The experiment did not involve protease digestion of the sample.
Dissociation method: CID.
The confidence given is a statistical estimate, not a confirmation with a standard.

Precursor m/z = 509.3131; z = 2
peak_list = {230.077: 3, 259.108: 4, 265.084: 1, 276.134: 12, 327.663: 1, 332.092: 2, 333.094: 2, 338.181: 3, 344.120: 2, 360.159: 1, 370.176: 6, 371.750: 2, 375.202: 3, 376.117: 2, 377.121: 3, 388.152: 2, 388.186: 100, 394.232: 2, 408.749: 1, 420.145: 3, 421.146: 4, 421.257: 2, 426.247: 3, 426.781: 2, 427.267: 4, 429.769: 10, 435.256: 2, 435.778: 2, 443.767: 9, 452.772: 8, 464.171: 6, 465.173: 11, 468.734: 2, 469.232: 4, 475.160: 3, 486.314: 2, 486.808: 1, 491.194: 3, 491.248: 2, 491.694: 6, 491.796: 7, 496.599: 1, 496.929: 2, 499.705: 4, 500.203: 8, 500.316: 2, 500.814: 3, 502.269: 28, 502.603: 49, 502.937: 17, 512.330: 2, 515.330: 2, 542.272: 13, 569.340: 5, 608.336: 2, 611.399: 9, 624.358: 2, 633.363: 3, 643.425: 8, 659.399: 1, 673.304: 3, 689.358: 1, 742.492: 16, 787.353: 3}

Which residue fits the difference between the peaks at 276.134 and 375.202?
The residue matching the gap of 99.068 is valine (V), residue mass 99.068.

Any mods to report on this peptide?
No.

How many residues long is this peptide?
The peptide is 8 residues long.

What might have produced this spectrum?
1) FQVKRQVL	0.99

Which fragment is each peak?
{"y4+": 515.330, "y5+": 643.425, "y6+": 742.492, "y6++": 371.750, "y7++": 435.778, "b2+": 276.134, "b3+": 375.202, "b5+": 659.399, "b6++": 394.232, "b7++": 443.767, "y7-NH3++": 427.267, "b2-NH3+": 259.108, "b7-NH3++": 435.256}

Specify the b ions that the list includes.
b2, b3, b5, b6 and b7.